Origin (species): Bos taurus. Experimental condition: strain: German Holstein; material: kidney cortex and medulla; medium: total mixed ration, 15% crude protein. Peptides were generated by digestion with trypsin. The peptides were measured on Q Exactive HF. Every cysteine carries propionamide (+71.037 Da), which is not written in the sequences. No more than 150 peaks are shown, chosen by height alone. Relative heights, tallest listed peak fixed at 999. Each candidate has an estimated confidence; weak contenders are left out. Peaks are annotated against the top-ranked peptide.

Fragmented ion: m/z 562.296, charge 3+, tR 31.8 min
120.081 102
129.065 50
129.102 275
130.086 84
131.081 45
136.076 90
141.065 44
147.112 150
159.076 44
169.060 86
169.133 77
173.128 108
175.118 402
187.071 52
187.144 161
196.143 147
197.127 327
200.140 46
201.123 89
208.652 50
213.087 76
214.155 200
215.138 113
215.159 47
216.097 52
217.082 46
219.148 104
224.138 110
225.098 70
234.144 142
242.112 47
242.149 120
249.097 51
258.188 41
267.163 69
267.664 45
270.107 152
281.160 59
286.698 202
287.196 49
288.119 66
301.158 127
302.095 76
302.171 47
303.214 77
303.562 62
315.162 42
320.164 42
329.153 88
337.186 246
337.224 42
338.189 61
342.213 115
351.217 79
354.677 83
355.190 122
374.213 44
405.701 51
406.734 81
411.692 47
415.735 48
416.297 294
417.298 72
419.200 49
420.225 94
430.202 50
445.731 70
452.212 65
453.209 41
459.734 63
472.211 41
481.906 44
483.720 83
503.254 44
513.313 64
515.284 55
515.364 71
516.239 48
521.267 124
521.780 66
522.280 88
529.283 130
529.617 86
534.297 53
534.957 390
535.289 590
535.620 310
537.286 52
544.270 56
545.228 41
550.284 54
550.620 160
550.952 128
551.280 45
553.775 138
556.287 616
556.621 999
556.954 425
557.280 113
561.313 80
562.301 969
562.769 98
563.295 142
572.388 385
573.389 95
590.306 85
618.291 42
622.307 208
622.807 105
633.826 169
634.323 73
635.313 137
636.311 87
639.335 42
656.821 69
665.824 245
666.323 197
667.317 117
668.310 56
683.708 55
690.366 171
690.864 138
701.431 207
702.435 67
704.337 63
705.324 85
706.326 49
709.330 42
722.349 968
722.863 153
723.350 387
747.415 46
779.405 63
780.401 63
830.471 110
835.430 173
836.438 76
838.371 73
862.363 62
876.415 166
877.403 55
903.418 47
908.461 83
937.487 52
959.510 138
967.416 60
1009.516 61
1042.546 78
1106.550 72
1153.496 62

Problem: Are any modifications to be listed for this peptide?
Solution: Yes. To be listed: oxidation on M6.

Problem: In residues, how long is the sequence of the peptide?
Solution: Length: 14 residues.

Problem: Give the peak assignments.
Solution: 175.12 y(1); 303.21 y(2); 416.30 y(3); 208.65 y(3)²⁺; 515.36 y(4); 258.19 y(4)²⁺; 572.39 y(5); 286.70 y(5)²⁺; 701.43 y(6); 351.22 y(6)²⁺; 830.47 y(7); 415.74 y(7)²⁺; 959.51 y(8); 1106.55 y(9); 553.78 y(9)²⁺; 622.31 y(10)²⁺; 665.82 y(11)²⁺; 242.15 b(2); 200.14 y(3)-NH3²⁺; 342.21 y(6)-H2O²⁺; 406.73 y(7)-H2O²⁺; 1042.55 y(9)-CH4SO; 521.78 y(9)-CH4SO²⁺; 590.31 y(10)-CH4SO²⁺; 633.83 y(11)-CH4SO²⁺; 656.82 y(11)-H2O²⁺; 224.14 b(2)-H2O; 337.22 b(3)-H2O; 281.16 b(5)-H2O²⁺; 709.33 b(6)-NH3; 354.68 b(6)-H2O²⁺; 838.37 b(7)-NH3; 419.20 b(7)-H2O²⁺; 967.42 b(8)-NH3; 483.72 b(8)-H2O²⁺; 214.16 a(2); 556.29 p-H2O³⁺; 556.62 p-NH3³⁺; 215.16 a(2) isotope; 417.30 y(3) isotope; 556.95 p-NH3³⁺ isotope; 573.39 y(5) isotope; 622.81 y(10)²⁺ isotope; 634.32 y(11)-CH4SO²⁺ isotope; 666.32 y(11)²⁺ isotope; 702.44 y(6) isotope

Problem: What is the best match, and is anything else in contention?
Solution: QLLSHM(+15.99)EEEGVIKR (near certain, 99%)